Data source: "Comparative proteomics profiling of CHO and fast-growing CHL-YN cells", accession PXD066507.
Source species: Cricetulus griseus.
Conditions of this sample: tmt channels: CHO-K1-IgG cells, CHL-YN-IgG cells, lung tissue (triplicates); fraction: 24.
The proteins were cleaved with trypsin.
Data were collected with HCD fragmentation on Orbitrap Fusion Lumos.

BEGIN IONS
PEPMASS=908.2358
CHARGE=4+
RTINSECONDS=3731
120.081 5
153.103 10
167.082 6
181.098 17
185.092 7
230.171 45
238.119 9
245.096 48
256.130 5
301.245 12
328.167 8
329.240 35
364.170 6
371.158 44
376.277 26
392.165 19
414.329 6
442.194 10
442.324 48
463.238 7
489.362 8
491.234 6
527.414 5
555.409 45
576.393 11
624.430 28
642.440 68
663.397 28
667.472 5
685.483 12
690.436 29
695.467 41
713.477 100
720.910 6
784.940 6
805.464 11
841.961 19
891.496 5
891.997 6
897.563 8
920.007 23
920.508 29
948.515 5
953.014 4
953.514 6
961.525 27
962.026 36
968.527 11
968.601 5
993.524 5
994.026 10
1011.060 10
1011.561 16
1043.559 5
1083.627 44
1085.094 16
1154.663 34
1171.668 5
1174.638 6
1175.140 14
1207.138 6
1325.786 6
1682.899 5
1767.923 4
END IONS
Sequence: (+229.16)-VIISAPSADAPM(+15.99)FVM(+15.99)GVNQDK(+229.16)YDNSLK(+229.16) (99%)
Modified residues: a TMT 6/10/11-plex tag on the N-terminus, oxidation on M12, oxidation on M15, a TMT 6/10/11-plex tag on K21 and a TMT 6/10/11-plex tag on K27 | Formula: C152[13C]12H264N35[15N]3O49S2 | Monoisotopic mass: 3628.9089 Da | Matched intensity: 87% | Bonds covered: 22 of 26 | Observed mass: 3628.914 Da
Peak identities: 713.477 = b5 | 642.440 = b4 | 442.324 = b2 | 245.096 = int. PM(+15.99) | 555.409 = b3 | 230.171 = whole tag | 371.158 = int. PSAD | 1083.627 = b9 | 695.467 = b5-H2O | 962.026 = y13-CH4SO(2+) iso1 | 329.240 = b1 | 1154.663 = b10 | 690.436 = y4 | 920.508 = y12(2+) iso1 | 624.430 = b4-H2O | 663.397 = y7(2+) | 961.525 = y13-CH4SO(2+) | 376.277 = y1 | 920.007 = y12(2+) | 841.961 = y10(2+) | 392.165 = int. PM(+15.99)F | 301.245 = a1 | 685.483 = a5 | 805.464 = y5 | 576.393 = y3 | 968.527 = y6 | 442.194 = int. PSADA | 994.026 = y13(2+) iso1 | 238.119 = int. SAP-H2O | 897.563 = b7 | 489.362 = y2 | 185.092 = int. PS | 1325.786 = y7 | 720.910 = y8(2+) | 891.997 = y11(2+) iso1 | 491.234 = int. PM(+15.99)FV | 784.940 = y9(2+) | 167.082 = int. PS-H2O | 414.329 = a2 | 256.130 = int. SAP | 120.081 = immonium F | 527.414 = a3 | 891.496 = y11(2+) | 993.524 = y13(2+) | 968.601 = b8